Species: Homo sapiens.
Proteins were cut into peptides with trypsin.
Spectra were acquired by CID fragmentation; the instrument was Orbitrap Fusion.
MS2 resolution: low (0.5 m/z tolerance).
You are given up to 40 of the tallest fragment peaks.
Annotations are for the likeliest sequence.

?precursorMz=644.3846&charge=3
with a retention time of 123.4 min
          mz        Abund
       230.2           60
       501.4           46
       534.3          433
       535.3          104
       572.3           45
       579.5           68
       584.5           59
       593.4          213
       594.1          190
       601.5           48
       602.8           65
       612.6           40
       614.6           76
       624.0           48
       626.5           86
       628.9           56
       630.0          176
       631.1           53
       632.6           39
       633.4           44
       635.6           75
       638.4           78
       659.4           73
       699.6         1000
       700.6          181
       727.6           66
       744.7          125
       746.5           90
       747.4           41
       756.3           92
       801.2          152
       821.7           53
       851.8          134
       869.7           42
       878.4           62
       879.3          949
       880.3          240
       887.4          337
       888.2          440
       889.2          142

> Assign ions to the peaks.
b3+ 501.4; y4+ 534.3; y4+ M+1 535.3; b7-H2O++ 584.5; b7++ 593.4; y8++ 602.8; b4+ 614.6; y9++ 659.4; b9++ 699.6; b5+ 727.6; y11++ 744.7; y6+ 746.5; y6+ M+1 747.4; b10++ 756.3; y12++ 801.2; b11++ 821.7; b12++ 879.3

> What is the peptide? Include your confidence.
(tmt)-TIGILTK(tmt)PDLMDR
Estimated confidence: 0.99

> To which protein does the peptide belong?
Interferon-induced GTP-binding protein Mx2 (MX2, P20592), residues 289 to 301.

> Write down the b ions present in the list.
b3, b4, b5, b7, b9, b10, b11 and b12.

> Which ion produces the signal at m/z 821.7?
m/z 821.7 is assigned as b11++, that is, the first 11 residues (TIGILTKPDLM), charge 2+.

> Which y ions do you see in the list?
y4, y6, y8, y9, y11 and y12.